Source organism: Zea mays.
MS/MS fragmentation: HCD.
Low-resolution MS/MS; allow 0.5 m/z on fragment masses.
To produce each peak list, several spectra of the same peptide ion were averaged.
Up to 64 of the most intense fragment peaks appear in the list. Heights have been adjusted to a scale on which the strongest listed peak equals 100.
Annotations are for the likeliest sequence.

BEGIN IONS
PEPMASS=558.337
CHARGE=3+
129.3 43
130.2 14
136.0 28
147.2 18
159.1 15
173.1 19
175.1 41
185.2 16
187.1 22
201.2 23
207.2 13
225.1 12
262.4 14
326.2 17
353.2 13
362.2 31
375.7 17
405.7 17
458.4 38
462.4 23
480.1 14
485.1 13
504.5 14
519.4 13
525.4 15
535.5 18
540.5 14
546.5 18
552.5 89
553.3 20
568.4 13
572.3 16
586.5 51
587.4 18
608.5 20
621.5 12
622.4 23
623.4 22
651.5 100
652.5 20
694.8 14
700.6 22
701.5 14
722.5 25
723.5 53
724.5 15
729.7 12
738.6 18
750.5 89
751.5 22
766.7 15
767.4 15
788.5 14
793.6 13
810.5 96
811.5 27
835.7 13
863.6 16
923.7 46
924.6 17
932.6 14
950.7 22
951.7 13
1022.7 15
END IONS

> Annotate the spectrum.
175.1 = y(1) +R, 458.4 = y(4) +AVL, 586.5 = y(5) +Q, 723.5 = y(6) +H, 362.2 = y(6)++, 810.5 = y(7) +S, 405.7 = y(7)++, 923.7 = y(8) +I, 462.4 = y(8)++, 1022.7 = y(9) +V, 651.5 = b(6), 326.2 = b(6)++, 750.5 = b(7) +V, 863.6 = b(8) +I, 950.7 = b(9) +S, 608.5 = b(11)++ +HQ, 568.4 = y(5)-H2O, 932.6 = b(9)-H2O, 535.5 = b(10)-H2O++ or b(5)-NH3, 587.4 = y(5) iso1, 652.5 = b(6) iso1, 724.5 = y(6) iso1, 751.5 = b(7) iso1, 811.5 = y(7) iso1, 924.6 = y(8) iso1, 951.7 = b(9) iso1

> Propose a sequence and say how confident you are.
  QRAPVVVISHQAVLR | confident

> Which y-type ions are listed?
y1, y4, y5, y6, y7, y8 and y9.

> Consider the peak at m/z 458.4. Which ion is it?
The peak at m/z 458.4 is assigned to y(4), which represents the last 4 residues (AVLR), charge 1+.